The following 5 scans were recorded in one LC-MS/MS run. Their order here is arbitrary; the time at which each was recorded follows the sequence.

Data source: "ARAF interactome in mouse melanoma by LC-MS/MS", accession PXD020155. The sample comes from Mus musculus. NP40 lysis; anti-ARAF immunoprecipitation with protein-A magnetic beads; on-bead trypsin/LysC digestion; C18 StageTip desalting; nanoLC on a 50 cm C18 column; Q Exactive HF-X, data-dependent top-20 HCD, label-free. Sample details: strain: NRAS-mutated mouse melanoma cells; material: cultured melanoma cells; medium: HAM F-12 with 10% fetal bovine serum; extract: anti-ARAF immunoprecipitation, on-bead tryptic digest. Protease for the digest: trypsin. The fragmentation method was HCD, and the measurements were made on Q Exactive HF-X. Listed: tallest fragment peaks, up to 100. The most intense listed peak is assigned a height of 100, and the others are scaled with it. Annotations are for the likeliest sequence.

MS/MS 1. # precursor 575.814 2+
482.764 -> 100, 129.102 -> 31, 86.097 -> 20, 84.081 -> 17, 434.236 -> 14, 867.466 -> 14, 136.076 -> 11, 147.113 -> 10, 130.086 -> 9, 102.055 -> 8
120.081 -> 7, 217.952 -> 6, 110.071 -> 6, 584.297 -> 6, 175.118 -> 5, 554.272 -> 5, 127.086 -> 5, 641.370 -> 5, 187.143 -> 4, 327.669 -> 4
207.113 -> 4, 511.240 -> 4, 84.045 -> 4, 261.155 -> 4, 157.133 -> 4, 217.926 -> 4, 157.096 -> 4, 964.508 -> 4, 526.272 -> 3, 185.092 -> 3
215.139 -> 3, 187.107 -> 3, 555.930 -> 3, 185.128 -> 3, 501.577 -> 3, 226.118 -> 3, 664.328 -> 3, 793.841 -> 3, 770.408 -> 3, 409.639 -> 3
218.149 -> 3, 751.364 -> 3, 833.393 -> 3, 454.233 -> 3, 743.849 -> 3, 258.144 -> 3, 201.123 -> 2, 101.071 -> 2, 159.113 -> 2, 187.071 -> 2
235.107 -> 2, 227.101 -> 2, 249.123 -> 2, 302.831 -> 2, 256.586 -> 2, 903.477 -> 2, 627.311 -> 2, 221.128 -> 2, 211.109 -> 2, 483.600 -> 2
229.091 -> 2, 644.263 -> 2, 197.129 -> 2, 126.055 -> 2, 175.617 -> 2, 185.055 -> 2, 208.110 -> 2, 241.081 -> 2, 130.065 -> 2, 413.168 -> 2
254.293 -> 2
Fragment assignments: 175.118 y1; 641.370 y6; 770.408 y7; 867.466 y8; 434.236 y8²⁺; 482.764 y9²⁺; 187.107 b2; 159.113 a2; 84.045 immonium E-H2O; 102.055 immonium E
Leading candidate: VSPPENGPVVR
Confidence: 99%
Not ruled out: none found
tR = 34.3 min

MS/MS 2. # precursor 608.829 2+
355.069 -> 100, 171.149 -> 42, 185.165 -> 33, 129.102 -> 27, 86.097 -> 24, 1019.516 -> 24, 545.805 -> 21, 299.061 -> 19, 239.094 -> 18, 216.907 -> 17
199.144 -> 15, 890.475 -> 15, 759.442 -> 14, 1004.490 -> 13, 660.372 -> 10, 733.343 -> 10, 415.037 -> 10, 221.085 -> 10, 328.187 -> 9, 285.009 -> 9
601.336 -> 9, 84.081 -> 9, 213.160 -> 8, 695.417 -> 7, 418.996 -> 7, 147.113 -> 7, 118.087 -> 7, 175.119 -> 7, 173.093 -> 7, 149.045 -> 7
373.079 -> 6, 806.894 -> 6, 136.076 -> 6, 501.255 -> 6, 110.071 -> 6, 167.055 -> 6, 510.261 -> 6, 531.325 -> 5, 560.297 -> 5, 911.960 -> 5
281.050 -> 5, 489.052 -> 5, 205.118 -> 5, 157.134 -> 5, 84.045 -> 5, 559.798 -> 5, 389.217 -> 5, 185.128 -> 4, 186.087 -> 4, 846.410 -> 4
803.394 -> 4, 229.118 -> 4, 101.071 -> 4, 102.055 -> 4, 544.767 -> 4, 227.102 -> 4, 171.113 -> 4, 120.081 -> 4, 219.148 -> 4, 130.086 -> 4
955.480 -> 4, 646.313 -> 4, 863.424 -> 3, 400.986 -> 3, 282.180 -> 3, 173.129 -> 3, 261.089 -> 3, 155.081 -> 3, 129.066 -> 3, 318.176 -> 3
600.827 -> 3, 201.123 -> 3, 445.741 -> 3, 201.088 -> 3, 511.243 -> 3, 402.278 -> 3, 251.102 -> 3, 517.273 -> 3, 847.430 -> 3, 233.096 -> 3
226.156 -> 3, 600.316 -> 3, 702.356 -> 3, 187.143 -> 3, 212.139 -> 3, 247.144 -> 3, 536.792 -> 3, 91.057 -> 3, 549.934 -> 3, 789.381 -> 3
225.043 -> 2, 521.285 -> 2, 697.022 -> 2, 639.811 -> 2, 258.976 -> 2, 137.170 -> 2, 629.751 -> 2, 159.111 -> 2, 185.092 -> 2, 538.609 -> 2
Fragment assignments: 147.113 y1; 318.176 y3; 389.217 y4; 517.273 y5; 646.313 y6; 733.343 y7; 1004.490 y10; 213.160 b2; 129.102 y1-H2O; 130.086 y1-NH3; 282.180 b3-H2O; 185.165 a2; 600.316 precursor-NH3²⁺; 84.045 immonium E-H2O; 84.081 immonium K-NH3; 86.097 immonium L/I; 101.071 immonium Q; 102.055 immonium E
Leading candidate: VISALSEQANGK
Confidence: 99%
Not ruled out: none found
tR = 34.1 min

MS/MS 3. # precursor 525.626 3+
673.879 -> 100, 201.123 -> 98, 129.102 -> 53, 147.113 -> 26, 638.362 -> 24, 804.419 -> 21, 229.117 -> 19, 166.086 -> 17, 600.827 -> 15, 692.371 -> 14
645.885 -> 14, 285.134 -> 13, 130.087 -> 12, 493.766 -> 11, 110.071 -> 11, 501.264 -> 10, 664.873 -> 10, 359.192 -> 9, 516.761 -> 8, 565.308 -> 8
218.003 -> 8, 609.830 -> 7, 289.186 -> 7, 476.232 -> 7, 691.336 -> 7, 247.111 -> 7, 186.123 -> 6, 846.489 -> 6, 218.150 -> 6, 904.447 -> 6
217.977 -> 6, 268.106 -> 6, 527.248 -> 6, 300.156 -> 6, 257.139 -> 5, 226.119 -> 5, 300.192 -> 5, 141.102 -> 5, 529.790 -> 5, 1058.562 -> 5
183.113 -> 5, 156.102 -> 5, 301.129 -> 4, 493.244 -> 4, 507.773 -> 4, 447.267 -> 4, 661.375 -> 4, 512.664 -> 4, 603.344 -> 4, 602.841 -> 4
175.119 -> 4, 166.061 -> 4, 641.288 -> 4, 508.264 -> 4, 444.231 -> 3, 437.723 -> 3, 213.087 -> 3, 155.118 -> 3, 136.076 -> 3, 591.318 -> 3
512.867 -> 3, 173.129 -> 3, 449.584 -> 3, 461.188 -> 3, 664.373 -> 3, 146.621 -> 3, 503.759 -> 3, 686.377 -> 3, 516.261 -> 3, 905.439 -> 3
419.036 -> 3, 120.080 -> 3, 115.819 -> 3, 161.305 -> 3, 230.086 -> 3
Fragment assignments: 147.113 y1; 218.150 y2; 289.186 y3; 501.264 y5; 686.377 y7; 602.841 y11²⁺; 638.362 y12²⁺; 673.879 y13²⁺; 229.117 b2; 300.156 b3; 129.102 y1-H2O; 130.087 y1-NH3; 664.873 y13-H2O²⁺; 201.123 a2; 186.123 int. KG; 213.087 int. PD; 136.076 immonium Y; 603.344 y11²⁺ isotope
Leading candidate: DIAAYRAKGKPDAAK
Confidence: 99%
Not ruled out: none found
tR = 20.8 min

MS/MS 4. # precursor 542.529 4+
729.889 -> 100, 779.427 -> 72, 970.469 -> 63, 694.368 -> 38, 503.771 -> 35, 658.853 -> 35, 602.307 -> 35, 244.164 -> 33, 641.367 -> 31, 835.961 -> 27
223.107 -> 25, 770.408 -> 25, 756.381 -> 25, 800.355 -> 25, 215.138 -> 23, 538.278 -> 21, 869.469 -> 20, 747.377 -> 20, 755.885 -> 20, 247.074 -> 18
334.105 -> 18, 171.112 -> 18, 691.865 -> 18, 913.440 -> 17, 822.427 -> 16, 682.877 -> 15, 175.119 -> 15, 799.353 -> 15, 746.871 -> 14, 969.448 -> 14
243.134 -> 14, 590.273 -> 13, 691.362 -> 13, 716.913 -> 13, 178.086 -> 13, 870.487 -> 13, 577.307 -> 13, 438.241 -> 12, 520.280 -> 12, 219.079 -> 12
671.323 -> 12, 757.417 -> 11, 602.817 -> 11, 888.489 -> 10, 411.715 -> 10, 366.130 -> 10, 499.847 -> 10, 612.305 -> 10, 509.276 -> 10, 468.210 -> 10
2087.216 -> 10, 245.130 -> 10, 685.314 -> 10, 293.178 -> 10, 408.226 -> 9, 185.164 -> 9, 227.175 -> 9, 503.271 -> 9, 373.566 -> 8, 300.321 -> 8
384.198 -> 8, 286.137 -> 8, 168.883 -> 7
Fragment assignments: 175.119 y1; 747.377 y7; 438.241 y8²⁺; 538.278 y10²⁺; 602.307 y11²⁺; 658.853 y12²⁺; 694.368 y13²⁺; 729.889 y14²⁺; 779.427 y15²⁺; 835.961 y16²⁺; 366.130 b3; 770.408 y15-H2O²⁺; 223.107 a2; 334.105 int. SDM
Leading candidate: YSDMIVAAIQAEKNRAGSSR
Confidence: 99%
Not ruled out: none found
tR = 54.7 min

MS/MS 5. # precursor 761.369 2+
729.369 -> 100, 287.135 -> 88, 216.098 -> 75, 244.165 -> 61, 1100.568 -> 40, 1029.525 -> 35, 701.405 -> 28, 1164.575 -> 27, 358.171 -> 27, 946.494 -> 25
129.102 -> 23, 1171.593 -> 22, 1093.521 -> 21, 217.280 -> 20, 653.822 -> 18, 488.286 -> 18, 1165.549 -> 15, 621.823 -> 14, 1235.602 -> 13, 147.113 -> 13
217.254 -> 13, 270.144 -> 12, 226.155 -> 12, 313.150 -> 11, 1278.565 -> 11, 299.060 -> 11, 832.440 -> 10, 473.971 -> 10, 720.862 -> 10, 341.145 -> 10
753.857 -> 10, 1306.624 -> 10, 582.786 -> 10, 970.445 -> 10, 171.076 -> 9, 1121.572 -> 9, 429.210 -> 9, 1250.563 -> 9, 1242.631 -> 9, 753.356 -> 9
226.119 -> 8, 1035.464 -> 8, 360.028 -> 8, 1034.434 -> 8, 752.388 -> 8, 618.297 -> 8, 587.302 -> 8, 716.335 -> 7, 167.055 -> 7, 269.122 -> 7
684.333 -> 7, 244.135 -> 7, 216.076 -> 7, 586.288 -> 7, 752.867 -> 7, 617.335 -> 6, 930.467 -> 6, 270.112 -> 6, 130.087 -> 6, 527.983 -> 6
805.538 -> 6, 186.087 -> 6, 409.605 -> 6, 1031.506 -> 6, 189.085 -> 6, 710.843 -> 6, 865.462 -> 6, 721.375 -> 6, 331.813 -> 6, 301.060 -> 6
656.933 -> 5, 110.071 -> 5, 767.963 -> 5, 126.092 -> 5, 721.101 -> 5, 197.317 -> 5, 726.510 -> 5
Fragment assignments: 147.113 y1; 244.165 y2; 488.286 y4; 701.405 y6; 832.440 y7; 946.494 y8; 1093.521 y9; 1164.575 y10; 582.786 y10²⁺; 1235.602 y11; 618.297 y11²⁺; 1306.624 y12; 653.822 y12²⁺; 710.843 y13²⁺; 216.098 b2; 287.135 b3; 358.171 b4; 429.210 b5; 1034.434 b10; 1278.565 b12; 129.102 y1-H2O; 130.087 y1-NH3; 226.155 y2-H2O; 1029.525 y9-CH4SO; 1100.568 y10-CH4SO; 1242.631 y12-CH4SO; 621.823 y12-CH4SO²⁺; 269.122 b3-H2O; 270.112 b3-NH3; 341.145 b4-NH3; 970.445 b10-CH4SO; 729.369 precursor-CH4SO²⁺; 752.867 precursor-NH3²⁺; 186.087 int. NA
Leading candidate: TNAAAM[Oxidation]NMGRPFPK
Confidence: 99%
Not ruled out: none found
tR = 31.7 min